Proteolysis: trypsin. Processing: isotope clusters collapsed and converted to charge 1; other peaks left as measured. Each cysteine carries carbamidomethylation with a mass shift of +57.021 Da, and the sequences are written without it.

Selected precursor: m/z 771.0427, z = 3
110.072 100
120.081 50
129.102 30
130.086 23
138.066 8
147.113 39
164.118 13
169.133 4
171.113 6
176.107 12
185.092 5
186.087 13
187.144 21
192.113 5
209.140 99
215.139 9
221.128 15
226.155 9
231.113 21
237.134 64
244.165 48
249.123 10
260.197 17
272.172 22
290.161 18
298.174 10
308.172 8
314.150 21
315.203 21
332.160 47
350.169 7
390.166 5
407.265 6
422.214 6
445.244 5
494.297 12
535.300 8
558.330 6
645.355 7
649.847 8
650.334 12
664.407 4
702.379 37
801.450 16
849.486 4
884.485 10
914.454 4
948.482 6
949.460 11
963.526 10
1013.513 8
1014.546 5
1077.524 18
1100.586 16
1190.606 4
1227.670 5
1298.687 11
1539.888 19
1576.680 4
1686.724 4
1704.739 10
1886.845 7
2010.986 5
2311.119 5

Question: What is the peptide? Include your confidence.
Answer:
* HVANIDM[Oxidation]TDPTHNNAGISFIK | 99%

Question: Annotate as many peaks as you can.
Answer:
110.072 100 immonium H
120.081 50 immonium F
129.102 30 y1-H2O
130.086 23 y1-NH3
138.066 8 none
147.113 39 y1
164.118 13 none
169.133 4 none
171.113 6 int. VA
176.107 12 none
185.092 5 none
186.087 13 int. AN
187.144 21 none
192.113 5 none
209.140 99 a2
215.139 9 none
221.128 15 none
226.155 9 none
231.113 21 none
237.134 64 b2
244.165 48 none
249.123 10 none
260.197 17 y2
272.172 22 none
290.161 18 b3-H2O
298.174 10 none
308.172 8 b3
314.150 21 none
315.203 21 none
332.160 47 none
350.169 7 none
390.166 5 none
407.265 6 y3
422.214 6 b4
445.244 5 none
494.297 12 y4
535.300 8 b5
558.330 6 none
645.355 7 none
649.847 8 y12++
650.334 12 none
664.407 4 y6
702.379 37 none
801.450 16 none
849.486 4 y8
884.485 10 none
914.454 4 none
948.482 6 none
949.460 11 none
963.526 10 y9
1013.513 8 none
1014.546 5 none
1077.524 18 none
1100.586 16 y10
1190.606 4 none
1227.670 5 none
1298.687 11 y12
1539.888 19 none
1576.680 4 b14
1686.724 4 b16-H2O
1704.739 10 b16
1886.845 7 b18-H2O
2010.986 5 y19-CH4SO
2311.119 5 precursor

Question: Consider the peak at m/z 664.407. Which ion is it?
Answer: Peak at m/z 664.407, assigned y6: the last 6 residues (GISFIK), charge 1+.

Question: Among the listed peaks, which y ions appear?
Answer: y1, y2, y3, y4, y6, y8, y9, y10 and y12.

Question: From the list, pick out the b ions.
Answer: b2, b3, b4, b5, b14 and b16.

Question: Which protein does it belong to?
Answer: UDP-glucuronosyltransferase (LOC118278849, A0A9R0F2L8, Spodoptera frugiperda), residues 77 to 97; number of other genes with the same peptide: 1.